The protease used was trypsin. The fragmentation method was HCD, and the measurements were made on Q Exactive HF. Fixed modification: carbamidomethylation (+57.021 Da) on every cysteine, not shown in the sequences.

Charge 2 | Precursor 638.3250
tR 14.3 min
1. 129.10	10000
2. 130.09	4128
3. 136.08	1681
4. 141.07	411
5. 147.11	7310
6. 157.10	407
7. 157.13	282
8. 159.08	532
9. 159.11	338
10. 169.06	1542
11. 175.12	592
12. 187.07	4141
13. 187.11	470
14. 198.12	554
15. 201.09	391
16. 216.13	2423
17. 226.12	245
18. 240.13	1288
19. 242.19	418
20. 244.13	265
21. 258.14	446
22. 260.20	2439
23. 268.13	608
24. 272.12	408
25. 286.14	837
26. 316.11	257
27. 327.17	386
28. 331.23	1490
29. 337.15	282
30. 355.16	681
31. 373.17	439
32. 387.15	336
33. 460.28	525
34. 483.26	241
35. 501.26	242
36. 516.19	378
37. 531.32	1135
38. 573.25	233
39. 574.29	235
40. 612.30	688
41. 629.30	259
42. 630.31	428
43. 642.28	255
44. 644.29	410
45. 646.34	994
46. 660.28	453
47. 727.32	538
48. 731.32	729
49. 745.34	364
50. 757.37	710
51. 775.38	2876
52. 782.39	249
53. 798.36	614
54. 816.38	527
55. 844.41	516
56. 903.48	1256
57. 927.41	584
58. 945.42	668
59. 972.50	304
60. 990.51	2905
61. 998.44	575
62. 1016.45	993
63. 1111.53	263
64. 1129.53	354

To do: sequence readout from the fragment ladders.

The precursor m/z of 638.3250 at charge 2+ translates to a neutral mass of 1274.635 Da.

In the y series, reading runs from the C-terminus and begins at water plus a proton (19.018):
y1 147.11: +128.09 = K
y2 260.20: +113.09 = L/I
y3 331.23: +71.03 = A
y4 460.28: +129.05 = E
y5 531.32: +71.04 = A
y6 646.34: +115.02 = D
y7 775.38: +129.04 = E
y8 903.48: +128.10 = K
y9 990.51: +87.03 = S
From: last y ion; to: whole peptide (MH+); difference: 285.13 = a gap consistent with E + R, or V + W

From a start of one proton (1.007), the b ions read from the N-terminal end:
b(n) 187.07: +186.06 = a gap consistent with W, or A + D, or E + G
b(n) 286.14: +99.07 = V
b(n) 373.17: +87.03 = S
b(n) 501.26: +128.09 = K
b(n) 630.31: +129.05 = E
b(n) 745.34: +115.03 = D
b(n) 816.38: +71.04 = A
b(n) 945.42: +129.04 = E
b(n) 1016.45: +71.03 = A
b(n) 1129.53: +113.08 = L/I
From the last b ion to the whole peptide (MH+, less water): 128.10 = K

Putting the steps together: <gap 186.06>VSKEDAEALK. This is not a full sequence. L is written for L/I.

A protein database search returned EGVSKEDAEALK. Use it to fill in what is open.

EG weighs 186.064, for the gap of 186.06.
Whole peptide: calculated 1274.635 Da, measured 1274.635.

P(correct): 0.99
Interpreted peaks: 129.10 is y1-18, 147.11 is y1, 187.07 is b2, 130.09 is y1-17, 990.51 is y9, 775.38 is y7, 260.20 is y2, 216.13 is internal SK, 169.06 is b2-18, 331.23 is y3, 903.48 is y8, 531.32 is y5, 646.34 is y6, 1016.45 is b10, 286.14 is b3, 757.37 is y7-18, 612.30 is b6-18, 355.16 is b4-18, 945.42 is b9, 798.36 is b8-18, 268.13 is b3-18, 927.41 is b9-18, 998.44 is b10-18, 198.12 is internal SK-18, 727.32 is b7-18, 159.08 is a2, 816.38 is b8, 460.28 is y4, 187.11 is internal VS, 258.14 is a3, 373.17 is b4, 630.31 is b6, 242.19 is y2-18, 272.12 is internal AEA, 157.10 is internal GV, 201.09 is internal AE, 745.34 is b7, 1129.53 is b11, 159.11 is internal VS-28, 387.15 is internal DAEA, 972.50 is y9-18, 244.13 is internal GVS, 1111.53 is b11-18, 316.11 is internal EDA, 226.12 is internal GVS-18, 501.26 is b5, 483.26 is b5-18